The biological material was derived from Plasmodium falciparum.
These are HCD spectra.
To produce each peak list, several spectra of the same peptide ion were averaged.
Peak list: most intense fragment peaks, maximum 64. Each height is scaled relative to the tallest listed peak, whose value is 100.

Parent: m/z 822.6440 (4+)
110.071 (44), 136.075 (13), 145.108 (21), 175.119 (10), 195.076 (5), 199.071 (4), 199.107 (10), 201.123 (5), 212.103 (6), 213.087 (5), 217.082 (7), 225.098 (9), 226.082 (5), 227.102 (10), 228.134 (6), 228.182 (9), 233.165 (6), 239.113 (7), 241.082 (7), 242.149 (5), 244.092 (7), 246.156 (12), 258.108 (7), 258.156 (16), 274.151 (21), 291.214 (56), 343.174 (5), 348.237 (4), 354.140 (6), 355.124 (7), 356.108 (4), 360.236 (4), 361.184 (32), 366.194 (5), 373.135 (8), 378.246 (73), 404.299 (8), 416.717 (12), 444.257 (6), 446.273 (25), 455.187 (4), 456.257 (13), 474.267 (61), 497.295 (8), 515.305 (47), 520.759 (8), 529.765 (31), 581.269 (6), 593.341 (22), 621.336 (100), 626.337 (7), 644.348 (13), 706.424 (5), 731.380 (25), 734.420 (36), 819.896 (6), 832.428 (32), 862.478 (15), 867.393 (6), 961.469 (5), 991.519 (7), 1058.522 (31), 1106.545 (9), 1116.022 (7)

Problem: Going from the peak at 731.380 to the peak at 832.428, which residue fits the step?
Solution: Taking the difference yields 101.048, in agreement with threonine (T), residue mass 101.048.

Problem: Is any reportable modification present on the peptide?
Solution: Yes. Modification(s): an iTRAQ 4-plex tag on the N-terminus and an iTRAQ 4-plex tag on K26.

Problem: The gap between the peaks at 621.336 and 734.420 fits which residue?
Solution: A difference of 113.084 is observed; it matches leucine or isoleucine (L/I), residue mass 113.084.

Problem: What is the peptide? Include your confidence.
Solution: (itraq4)-ESIFIQEDQEGQTHSELNPETSEHSK(itraq4)
Confidence in the match: 99%

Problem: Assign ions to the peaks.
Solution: b4 (621.336); y2 (378.246); b3 (474.267); y1 (291.214); y3 (515.305); Imm-H (110.071); b5 (734.420); y6 (832.428); b2 (361.184); y8++ (529.765); y8 (1058.522); a3 (446.273); y5 (731.380); a4 (593.341); intact tag (145.108); b1 (274.151); y3++ (258.156); b6 (862.478); b3-H2O (456.257); y4 (644.348); a1 (246.156); y6++ (416.717); int PE (227.102); int PE-CO (199.107); int HS (225.098); b8 (1106.545); y8-H2O++ (520.759); y3-H2O (497.295); int QED (373.135); int QED-H2O (355.124); int SE (217.082); int TH (239.113); int QE (258.108); b7 (991.519); y4-H2O (626.337); int DQ (244.092); int LN (228.134); y13++ (819.896); int NP (212.103); int HSE (354.140); b2-H2O (343.174); a5 (706.424); y5++ (366.194); int IQ (242.149); y7 (961.469); int SI (201.123); int SE-H2O (199.071); y2-H2O (360.236); int THSE (455.187)

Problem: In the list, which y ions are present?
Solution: y1, y2, y3, y4, y5, y6, y7, y8 and y13.

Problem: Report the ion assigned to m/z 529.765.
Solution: m/z 529.765, ion y8++, the last 8 residues (PETSEHSK), charge 2+.

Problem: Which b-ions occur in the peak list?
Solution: b1, b2, b3, b4, b5, b6, b7 and b8.